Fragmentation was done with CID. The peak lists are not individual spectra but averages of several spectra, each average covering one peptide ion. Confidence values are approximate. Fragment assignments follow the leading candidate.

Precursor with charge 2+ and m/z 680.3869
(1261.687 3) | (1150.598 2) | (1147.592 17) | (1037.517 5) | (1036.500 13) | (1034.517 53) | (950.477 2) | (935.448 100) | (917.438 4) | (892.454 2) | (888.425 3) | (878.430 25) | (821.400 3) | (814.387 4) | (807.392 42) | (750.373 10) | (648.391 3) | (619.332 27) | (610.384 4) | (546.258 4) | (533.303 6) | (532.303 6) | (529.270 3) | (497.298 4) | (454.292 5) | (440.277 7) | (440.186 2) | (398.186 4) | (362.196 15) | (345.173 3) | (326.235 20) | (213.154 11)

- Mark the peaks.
  362.196 [y4], 532.303 [y6 +GI], 619.332 [y7 +S], 750.373 [y8 +M], 807.392 [y9 +G], 878.430 [y10 +A], 935.448 [y11 +G], 1034.517 [y12 +V], 1147.592 [y13 +I], 213.154 [b2 +VI], 326.235 [b3 +I], 610.384 [b7], 345.173 [y4-NH3], 917.438 [y11-H2O]

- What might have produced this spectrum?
  VIIVGAGMSGISAGK (high, 99%)